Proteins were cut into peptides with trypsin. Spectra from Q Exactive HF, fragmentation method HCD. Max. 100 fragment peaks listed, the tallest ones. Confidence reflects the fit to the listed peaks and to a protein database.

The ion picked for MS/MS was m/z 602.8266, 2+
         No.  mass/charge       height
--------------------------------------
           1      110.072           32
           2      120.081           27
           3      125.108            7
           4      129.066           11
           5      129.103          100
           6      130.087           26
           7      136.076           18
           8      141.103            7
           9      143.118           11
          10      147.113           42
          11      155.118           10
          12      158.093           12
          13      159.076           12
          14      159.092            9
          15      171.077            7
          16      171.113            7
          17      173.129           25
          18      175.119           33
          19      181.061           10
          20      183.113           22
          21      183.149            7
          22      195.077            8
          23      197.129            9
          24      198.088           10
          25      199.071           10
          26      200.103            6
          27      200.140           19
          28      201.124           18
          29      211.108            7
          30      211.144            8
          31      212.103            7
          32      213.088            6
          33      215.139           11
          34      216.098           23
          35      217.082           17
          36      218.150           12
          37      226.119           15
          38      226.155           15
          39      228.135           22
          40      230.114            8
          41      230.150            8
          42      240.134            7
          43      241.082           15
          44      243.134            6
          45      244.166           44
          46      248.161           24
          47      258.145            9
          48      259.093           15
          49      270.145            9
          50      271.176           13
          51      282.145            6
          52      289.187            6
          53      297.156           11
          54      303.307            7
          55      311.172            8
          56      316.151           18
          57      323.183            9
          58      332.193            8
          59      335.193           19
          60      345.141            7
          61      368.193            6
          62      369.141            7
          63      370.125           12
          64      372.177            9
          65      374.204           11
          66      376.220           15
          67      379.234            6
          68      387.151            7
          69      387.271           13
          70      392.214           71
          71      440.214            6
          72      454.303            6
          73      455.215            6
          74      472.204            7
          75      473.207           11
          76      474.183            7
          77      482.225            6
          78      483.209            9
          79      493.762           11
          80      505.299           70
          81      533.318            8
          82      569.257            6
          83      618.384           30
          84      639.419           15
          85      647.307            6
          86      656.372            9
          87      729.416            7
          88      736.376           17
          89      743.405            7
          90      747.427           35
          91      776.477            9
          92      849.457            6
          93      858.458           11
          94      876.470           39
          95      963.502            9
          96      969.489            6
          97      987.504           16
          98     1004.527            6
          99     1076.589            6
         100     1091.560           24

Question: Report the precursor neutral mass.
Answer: (m/z − 1.00728) × 2 = 1203.639 Da.

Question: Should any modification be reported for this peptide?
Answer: No, none.

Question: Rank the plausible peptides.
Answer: LSQEEILGSTK
Posterior probability: 99%

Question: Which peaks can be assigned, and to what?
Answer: 129.103 = y1-H2O, 130.087 = y1-NH3, 147.113 = y1, 173.129 = a2, 183.113 = b2-H2O, 201.124 = b2, 230.150 = y2-H2O, 240.134 = int. LGS-H2O, 248.161 = y2, 258.145 = int. LGS, 311.172 = b3-H2O, 335.193 = y3, 345.141 = int. SQE, 369.141 = int. QEE-H2O, 372.177 = int. EEI, 374.204 = y4-H2O, 387.151 = int. QEE, 392.214 = y4, 440.214 = b4-H2O, 474.183 = int. SQEE, 493.762 = y9-H2O²⁺, 505.299 = y5, 569.257 = b5-H2O, 618.384 = y6, 729.416 = y7-H2O, 747.427 = y7, 858.458 = y8-H2O, 876.470 = y8, 987.504 = y9-NH3, 1004.527 = y9, 1091.560 = y10

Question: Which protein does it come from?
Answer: Kinesin light chain 4 (Klc4, Q9DBS5), residues 17 to 27.

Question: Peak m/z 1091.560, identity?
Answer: Identity of m/z 1091.560: y10 - the last 10 residues (SQEEILGSTK), charge 1+.

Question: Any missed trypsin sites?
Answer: Missed cleavages: none.

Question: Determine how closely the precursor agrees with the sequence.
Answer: Calculation gives m/z 602.8246, hence an error of +3.3 ppm.